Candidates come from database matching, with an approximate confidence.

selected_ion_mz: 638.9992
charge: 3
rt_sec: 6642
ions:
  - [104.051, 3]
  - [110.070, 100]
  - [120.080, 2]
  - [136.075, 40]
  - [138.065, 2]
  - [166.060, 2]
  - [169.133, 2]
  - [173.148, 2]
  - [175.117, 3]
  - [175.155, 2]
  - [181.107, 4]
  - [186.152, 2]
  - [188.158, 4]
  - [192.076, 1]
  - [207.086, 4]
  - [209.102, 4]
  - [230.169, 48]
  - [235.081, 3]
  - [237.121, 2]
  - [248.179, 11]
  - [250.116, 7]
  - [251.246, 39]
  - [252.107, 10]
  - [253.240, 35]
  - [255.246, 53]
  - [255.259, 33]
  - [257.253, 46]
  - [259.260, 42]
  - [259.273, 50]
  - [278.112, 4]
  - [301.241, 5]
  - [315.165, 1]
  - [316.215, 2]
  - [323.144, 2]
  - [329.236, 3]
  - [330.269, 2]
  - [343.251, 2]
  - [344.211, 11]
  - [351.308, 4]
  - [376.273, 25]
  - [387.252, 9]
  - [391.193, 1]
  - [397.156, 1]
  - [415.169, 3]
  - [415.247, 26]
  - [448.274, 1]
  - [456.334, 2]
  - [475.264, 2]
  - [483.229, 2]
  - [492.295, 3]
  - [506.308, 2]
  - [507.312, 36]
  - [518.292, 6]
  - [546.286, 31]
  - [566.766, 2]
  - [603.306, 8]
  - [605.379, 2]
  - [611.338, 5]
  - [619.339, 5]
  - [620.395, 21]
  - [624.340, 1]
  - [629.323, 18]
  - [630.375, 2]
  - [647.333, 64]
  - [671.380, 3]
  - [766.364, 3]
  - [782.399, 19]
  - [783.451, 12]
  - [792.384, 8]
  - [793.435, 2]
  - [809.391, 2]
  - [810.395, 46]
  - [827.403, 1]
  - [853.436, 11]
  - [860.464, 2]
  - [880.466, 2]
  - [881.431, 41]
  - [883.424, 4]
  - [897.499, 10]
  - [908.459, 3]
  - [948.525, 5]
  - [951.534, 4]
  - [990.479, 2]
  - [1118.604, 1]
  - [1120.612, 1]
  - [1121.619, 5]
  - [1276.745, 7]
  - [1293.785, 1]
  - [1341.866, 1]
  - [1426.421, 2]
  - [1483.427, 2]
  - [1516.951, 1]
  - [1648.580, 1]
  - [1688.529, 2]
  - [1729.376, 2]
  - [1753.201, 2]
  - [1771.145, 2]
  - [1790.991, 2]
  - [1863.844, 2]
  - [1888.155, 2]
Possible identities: {"(+229.16)-NAMTYAHNYLMK(+229.16)": "firm, 99%"}
Modifications: a TMT 6/10/11-plex tag on the N-terminus and a TMT 6/10/11-plex tag on K12; Calculated mass: 1913.9898 Da; Matched intensity: 58%; Bond coverage: 11 of 11; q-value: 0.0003; Source protein: Actin-modulator (MGAL_10B052904, A0A8B6HHG6); Protein positions: 332-343; Protein's organism: Mytilus galloprovincialis
Annotation: 104.05 = imm M; 110.07 = imm H; 136.08 = imm Y; 181.11 = internal-AH-CO; 209.10 = internal-AH; 230.17 = intact tag; 250.12 = internal-NY-CO; 252.11 = internal-HN; 278.11 = internal-NY; 316.22 = a1; 323.14 = internal-AHN; 344.21 = b1; 376.27 = y1; 387.25 = a2; 391.19 = internal-NYL; 415.17 = internal-HNY; 415.25 = b2; 507.31 = y2; 518.29 = a3; 546.29 = b3; 566.77 = b8++; 619.34 = a4; 620.40 = y3; 629.32 = b4-H2O; 647.33 = b4; 782.40 = a5; 783.45 = y4; 792.38 = b5-H2O; 810.40 = b5; 853.44 = a6; 880.47 = y5-NH3; 881.43 = b6; 897.50 = y5

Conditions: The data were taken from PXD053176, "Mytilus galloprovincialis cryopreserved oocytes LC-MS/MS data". Species: Mytilus galloprovincialis. Cleaved with trypsin. Source instrument: LTQ Orbitrap Elite.